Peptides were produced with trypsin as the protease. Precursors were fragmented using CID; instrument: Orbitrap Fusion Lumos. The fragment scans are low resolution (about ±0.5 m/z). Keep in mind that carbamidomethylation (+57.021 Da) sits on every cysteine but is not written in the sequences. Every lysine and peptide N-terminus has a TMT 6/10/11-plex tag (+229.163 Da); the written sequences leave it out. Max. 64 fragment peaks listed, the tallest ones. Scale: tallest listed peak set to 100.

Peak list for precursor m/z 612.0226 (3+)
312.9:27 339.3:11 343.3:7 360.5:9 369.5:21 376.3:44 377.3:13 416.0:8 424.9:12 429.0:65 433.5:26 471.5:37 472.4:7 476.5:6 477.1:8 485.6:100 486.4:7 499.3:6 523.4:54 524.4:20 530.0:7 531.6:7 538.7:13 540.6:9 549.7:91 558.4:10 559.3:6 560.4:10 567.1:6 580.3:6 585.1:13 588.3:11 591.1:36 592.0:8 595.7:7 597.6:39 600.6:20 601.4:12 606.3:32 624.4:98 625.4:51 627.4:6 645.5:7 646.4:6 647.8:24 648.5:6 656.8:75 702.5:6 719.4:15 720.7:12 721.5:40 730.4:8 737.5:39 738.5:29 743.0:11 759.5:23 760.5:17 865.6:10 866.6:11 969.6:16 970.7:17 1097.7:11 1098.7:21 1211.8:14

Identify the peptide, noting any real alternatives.
#1 IQSSGGPLQITM(ox)K - 99%

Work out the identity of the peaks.
| m/z | ion |
|---|---|
| 312.9 | y(3)^2 |
| 343.3 | b(1) |
| 369.5 | y(4)^2 |
| 376.3 | y(1) |
| 377.3 | y(1) 13C |
| 429.0 | b(7)^2 |
| 433.5 | y(5)^2 |
| 471.5 | b(2) |
| 472.4 | b(2) 13C |
| 476.5 | b(8)-18^2 |
| 485.6 | b(8)^2 |
| 523.4 | y(2) |
| 524.4 | y(2) 13C |
| 538.7 | y(7)^2 |
| 549.7 | b(9)^2 |
| 558.4 | b(3) |
| 567.1 | y(8)^2 |
| 595.7 | y(9)^2 |
| 624.4 | y(3) |
| 625.4 | y(3) 13C |
| 627.4 | b(4)-18 |
| 645.5 | b(4) |
| 656.8 | b(11)^2 |
| 702.5 | b(5) |
| 719.4 | y(4)-18 |
| 737.5 | y(4) |
| 759.5 | b(6) |
| 865.6 | y(5) |
| 969.6 | b(8) |
| 1097.7 | b(9) |

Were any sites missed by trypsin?
The peptide contains none.

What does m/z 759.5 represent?
m/z 759.5 is due to b(6), that is, the first 6 residues (IQSSGG), charge 1+.